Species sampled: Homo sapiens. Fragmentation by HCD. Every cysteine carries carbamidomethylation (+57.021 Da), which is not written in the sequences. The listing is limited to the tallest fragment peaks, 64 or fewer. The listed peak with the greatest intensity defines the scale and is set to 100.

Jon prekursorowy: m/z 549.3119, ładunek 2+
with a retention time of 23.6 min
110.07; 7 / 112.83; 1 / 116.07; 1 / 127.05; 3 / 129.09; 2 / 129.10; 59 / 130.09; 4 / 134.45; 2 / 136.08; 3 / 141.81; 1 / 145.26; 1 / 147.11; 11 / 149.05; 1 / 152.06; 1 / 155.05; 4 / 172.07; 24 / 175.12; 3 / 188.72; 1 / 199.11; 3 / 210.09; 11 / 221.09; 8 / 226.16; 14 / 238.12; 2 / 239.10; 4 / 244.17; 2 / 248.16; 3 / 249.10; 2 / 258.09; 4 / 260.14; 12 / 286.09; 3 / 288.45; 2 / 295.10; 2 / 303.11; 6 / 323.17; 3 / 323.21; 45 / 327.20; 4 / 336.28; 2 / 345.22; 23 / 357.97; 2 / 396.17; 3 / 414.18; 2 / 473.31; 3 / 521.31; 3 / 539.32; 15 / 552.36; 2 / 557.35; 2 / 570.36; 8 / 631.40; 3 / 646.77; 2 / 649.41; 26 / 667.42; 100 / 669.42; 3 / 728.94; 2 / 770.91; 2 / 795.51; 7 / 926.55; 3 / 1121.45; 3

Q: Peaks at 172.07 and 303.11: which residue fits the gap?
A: The spacing comes out at 131.04. That corresponds to methionine (M), residue mass 131.04.

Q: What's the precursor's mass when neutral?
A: 1096.609 Da, from (m/z − 1.00728) × 2.

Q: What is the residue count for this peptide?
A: It contains 9 residues.

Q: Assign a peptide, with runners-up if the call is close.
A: {"[Carbamyl]-QMKPPKPTK": "99%"}

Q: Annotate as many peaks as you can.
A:
y(1)-H2O 129.10
y(1)-NH3 130.09
y(1) 147.11
b(1) 172.07
int. PT 199.11
int. KP 226.16
y(2) 248.16
int. MK 260.14
b(2)-NH3 286.09
b(2) 303.11
int. KPP 323.21
y(3)-H2O 327.20
y(3) 345.22
b(3)-NH3 414.18
y(4) 473.31
int. PPKPT 521.31
y(5)-H2O 552.36
y(5) 570.36
y(6)-H2O 649.41
y(6) 667.42
y(7) 795.51
y(8) 926.55

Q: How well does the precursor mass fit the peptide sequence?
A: m/z calculated: 549.3104. Resulting error: +2.7 ppm.

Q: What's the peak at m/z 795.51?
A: The peak at m/z 795.51 belongs to y(7), i.e. the last 7 residues (KPPKPTK), charge 1+.